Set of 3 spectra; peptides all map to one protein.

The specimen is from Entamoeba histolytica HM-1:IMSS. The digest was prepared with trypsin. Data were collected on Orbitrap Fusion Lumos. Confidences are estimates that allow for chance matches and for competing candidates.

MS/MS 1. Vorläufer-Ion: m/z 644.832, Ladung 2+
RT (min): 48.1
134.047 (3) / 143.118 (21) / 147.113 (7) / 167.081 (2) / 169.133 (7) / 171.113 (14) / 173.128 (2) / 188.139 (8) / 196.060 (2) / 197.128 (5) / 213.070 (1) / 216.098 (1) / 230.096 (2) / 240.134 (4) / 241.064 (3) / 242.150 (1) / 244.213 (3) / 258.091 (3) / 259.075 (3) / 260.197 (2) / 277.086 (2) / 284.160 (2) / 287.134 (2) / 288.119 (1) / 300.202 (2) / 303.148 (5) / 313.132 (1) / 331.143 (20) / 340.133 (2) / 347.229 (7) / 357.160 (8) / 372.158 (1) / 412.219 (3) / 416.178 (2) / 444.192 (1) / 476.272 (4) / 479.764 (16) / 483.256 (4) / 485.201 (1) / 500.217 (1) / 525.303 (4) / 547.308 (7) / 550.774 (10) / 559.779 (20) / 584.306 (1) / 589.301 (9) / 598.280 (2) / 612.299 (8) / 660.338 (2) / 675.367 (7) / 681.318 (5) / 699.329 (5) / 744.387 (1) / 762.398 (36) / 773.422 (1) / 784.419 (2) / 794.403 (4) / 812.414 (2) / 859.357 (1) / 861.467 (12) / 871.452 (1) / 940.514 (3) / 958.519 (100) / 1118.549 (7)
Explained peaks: 147.113 y1, 260.197 y2, 347.229 y3, 476.272 y4, 547.308 y5, 675.367 y6, 762.398 y7, 861.467 y8, 958.519 y9, 479.764 y9^2, 1118.549 y10, 559.779 y10^2, 171.113 b2, 331.143 b3, 744.387 y7-H2O, 940.514 y9-H2O, 550.774 y10-H2O^2, 313.132 b3-H2O, 143.118 a2, 303.148 a3, 169.133 internal PV-CO, 197.128 internal PV, 216.098 internal SQ, 230.096 internal C(cam)P-CO, 258.091 internal C(cam)P, 284.160 internal PVS, 287.134 internal SQA, 288.119 internal AES, 357.160 internal C(cam)PV, 412.219 internal PVSQ, 416.178 internal SQAE, 444.192 internal C(cam)PVS, 483.256 internal PVSQA, 612.299 internal PVSQAE
First choice: GLC(cam)PVSQAESIK - almost certain, 99%

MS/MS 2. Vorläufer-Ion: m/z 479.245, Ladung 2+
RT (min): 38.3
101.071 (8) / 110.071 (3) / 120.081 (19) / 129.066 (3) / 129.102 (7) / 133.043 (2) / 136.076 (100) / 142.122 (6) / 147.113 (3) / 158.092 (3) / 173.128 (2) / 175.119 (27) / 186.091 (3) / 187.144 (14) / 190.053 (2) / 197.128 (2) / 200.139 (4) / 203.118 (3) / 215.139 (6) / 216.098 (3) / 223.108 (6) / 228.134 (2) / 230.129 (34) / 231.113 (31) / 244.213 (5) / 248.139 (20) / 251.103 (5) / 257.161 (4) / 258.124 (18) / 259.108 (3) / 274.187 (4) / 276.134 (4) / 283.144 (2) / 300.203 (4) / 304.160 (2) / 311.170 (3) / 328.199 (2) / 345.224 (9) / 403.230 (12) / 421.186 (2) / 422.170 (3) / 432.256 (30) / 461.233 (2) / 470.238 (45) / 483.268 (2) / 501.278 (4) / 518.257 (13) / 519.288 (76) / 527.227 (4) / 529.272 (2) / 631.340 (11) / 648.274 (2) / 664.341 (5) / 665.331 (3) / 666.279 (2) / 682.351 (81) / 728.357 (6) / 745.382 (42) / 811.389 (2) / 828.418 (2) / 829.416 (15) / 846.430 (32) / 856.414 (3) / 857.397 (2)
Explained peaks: 175.119 y1, 274.187 y2, 345.224 y3, 432.256 y4, 519.288 y5, 682.351 y6, 829.416 y7, 276.134 b2, 158.092 y1-NH3, 257.161 y2-NH3, 328.199 y3-NH3, 501.278 y5-H2O, 664.341 y6-H2O, 665.331 y6-NH3, 258.124 b2-H2O, 259.108 b2-NH3, 421.186 b3-H2O, 422.170 b3-NH3, 101.071 a1, 248.139 a2, 470.238 prec-H2O^2, 223.108 internal YS-CO, 251.103 internal YS, 120.081 Imm-F, 136.076 Imm-Y
First choice: QFYSSAVR - almost certain, 99%

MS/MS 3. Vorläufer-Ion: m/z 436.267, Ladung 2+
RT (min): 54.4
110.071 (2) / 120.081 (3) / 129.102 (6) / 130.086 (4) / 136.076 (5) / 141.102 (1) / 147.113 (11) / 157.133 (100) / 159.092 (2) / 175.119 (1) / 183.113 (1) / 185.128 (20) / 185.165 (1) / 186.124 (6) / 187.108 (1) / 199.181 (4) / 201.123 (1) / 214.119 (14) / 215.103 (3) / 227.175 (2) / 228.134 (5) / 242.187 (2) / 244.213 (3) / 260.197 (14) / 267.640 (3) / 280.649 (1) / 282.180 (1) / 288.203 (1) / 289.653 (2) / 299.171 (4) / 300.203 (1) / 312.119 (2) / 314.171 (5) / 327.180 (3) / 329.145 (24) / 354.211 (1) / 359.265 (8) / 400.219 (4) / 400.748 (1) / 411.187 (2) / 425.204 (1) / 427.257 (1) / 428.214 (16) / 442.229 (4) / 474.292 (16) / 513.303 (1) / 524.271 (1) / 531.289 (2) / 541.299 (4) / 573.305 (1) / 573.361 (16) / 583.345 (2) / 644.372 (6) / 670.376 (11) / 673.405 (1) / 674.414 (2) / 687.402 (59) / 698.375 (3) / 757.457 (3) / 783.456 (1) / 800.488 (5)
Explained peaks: 147.113 y1, 260.197 y2, 359.265 y3, 474.292 y4, 573.361 y5, 687.402 y6, 800.488 y7, 400.748 y7^2, 185.128 b2, 299.171 b3, 129.102 y1-H2O, 130.086 y1-NH3, 242.187 y2-H2O, 670.376 y6-NH3, 783.456 y7-NH3, 157.133 a2, 427.257 prec-H2O^2, 186.124 internal NV-CO, 187.108 internal VD-CO, 214.119 internal NV, 215.103 internal VD, 228.134 internal LN, 314.171 internal VDV, 329.145 internal NVD, 428.214 internal NVDV, 442.229 internal LNVD
First choice: ALNVDVLK - almost certain, 99%

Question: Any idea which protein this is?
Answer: 40S ribosomal protein S3 (EHI_146340, C4LT02).

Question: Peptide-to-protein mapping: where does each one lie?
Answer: ALNVDVLK (9-16), GLCPVSQAESIK (109-120), QFYSSAVR (180-187).

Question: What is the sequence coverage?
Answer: The protein has 244 residues and they cover 28 of them (11%).